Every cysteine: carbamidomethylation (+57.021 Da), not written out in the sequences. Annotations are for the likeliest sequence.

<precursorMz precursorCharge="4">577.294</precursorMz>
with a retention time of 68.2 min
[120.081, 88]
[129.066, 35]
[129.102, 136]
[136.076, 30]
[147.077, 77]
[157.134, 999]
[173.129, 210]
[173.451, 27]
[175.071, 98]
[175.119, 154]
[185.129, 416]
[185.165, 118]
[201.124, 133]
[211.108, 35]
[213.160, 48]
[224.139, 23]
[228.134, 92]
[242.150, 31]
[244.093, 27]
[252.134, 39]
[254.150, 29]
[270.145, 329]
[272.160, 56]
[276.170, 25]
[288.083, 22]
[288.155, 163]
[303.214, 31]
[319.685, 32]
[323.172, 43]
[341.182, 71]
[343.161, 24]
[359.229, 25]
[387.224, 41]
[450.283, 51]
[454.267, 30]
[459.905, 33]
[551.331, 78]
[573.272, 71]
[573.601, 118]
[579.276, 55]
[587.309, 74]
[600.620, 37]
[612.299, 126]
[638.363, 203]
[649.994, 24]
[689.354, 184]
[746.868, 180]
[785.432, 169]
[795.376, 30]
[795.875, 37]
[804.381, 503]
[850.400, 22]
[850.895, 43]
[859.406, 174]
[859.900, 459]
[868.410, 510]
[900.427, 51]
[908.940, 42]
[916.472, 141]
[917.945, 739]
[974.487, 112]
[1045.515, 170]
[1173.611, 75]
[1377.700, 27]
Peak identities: 175.119: y1 +R, 303.214: y2 +K, 450.283: y3 +F, 551.331: y4 +T, 276.170: y4++, 638.363: y5 +S, 319.685: y5++, 785.432: y6 +F, 916.472: y7 +M, 1045.515: y8 +E, 1173.611: y9 +K, 587.309: y9++, 1377.700: y11 +GF, 689.354: y11++, 459.905: y11+++, 746.868: y12++ +D, 804.381: y13++ +D, 868.410: y14++ +Q, 579.276: y14+++, 917.945: y15++ +V, 612.299: y15+++, 974.487: y16++ +I, 649.994: y16+++, 185.129: b2 +AL, 272.160: b3 +S, 795.376: y13-H2O++, 795.875: y13-NH3++, 859.406: y14-H2O++, 859.900: y14-NH3++, 908.940: y15-H2O++, 254.150: b3-H2O, 341.182: b4-H2O, 454.267: b5-H2O, 157.134: a2, 147.077: internal SS-CO, 173.129: internal LS-CO, 175.071: internal SS, 185.165: internal IV-CO, 201.124: internal LS, 213.160: internal IV, 228.134: internal VQ, 244.093: internal QD, 270.145: internal LSS-H2O, 288.083: internal DDG, 288.155: internal LSS, 343.161: internal VQD, 387.224: internal SSIV, 120.081: Imm-F
Best hit: ALSSIVQDDGFKEMFSTFKR (confident, 99%)
Mods: none
Monoisotopic mass: 2305.1413 Da
Explained intensity: 91%
Cleavages seen: 17 of 19
Protein match: Glycine--tRNA ligase beta subunit (glyS, A0AA86AMJ0)
Position in protein: 564-583
Taxon: Sulfurospirillum multivorans
Order taken from the database: A1-L2, G10-F11

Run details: Organisms in this study: Sulfurospirillum multivorans and Sulfurospirillum cavolei NBRC 109482. Experimental condition: material: cells; extract: crude extract, short SDS gel cleanup. Protease for the digest: trypsin. Instrument used: Orbitrap Fusion. Fragmentation used: HCD.